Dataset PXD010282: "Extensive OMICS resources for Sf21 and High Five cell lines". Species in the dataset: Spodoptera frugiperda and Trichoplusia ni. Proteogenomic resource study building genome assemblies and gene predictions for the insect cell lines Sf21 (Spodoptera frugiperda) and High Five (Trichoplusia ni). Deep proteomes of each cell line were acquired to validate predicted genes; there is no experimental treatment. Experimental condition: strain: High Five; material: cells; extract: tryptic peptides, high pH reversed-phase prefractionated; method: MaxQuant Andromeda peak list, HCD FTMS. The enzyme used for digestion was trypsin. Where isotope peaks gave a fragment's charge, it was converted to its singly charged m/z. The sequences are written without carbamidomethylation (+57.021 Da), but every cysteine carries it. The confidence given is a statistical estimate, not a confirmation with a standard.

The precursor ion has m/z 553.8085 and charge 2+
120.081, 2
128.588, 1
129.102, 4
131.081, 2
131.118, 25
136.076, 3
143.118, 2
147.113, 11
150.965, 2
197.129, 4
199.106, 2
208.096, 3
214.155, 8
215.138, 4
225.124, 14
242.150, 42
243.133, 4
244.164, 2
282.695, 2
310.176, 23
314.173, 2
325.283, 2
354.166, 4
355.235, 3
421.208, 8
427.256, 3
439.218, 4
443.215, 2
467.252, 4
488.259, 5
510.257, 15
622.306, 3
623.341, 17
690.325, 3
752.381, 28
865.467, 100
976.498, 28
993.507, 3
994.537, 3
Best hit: LQLELAEYK [firm, 99%]
Mods: none; Chemical formula: C51H83N11O16; Monoisotopic mass: 1105.6019 Da; Matched intensity: 84%; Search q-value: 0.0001; Neutral mass: 1105.602 Da
Annotated peaks:
  865.467 y7
  242.150 b2
  976.498 y8-NH3
  752.381 y6
  310.176 y2
  623.341 y5
  510.257 y4
  225.124 b2-NH3
  147.113 y1
  214.155 a2
  421.208 y3-H2O
  488.259 y8-H2O²⁺
  439.218 y3
  243.133 int. LE
  129.102 y1-H2O
  215.138 int. LE-CO
  467.252 b4-NH3
  427.256 int. LELA
  136.076 Imm-Y
  355.235 b3
  314.173 int. ELA
  443.215 int. ELAE